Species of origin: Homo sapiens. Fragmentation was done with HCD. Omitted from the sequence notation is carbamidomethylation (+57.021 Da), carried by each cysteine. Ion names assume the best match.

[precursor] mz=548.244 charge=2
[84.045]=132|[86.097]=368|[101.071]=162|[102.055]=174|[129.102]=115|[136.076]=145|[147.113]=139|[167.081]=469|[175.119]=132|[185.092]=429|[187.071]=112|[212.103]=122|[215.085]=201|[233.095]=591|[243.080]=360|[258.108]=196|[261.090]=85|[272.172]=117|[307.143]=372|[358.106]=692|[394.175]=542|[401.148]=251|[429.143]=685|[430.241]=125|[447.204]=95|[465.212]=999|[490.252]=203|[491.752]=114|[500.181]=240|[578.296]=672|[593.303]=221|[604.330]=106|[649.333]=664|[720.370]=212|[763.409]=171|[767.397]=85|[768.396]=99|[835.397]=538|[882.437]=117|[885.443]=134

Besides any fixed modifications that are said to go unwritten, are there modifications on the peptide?
Negative.

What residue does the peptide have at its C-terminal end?
K, that is, lysine.

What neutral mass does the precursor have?
M = (m/z − 1.00728) × 2 = 1094.473 Da.

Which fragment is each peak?
147.113 y1, 307.143 y2, 394.175 y3, 465.212 y4, 578.296 y5, 649.333 y6, 720.370 y7, 835.397 y8, 261.090 b2, 129.102 y1-H2O, 447.204 y4-H2O, 243.080 b2-H2O, 358.106 b3-H2O, 429.143 b4-H2O, 500.181 b5-H2O, 102.055 a1, 233.095 a2, 187.071 int. DA, 258.108 int. DAA, 84.045 E-H2O immonium, 86.097 L/I immonium

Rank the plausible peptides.
* EMDAAIASCK, 99%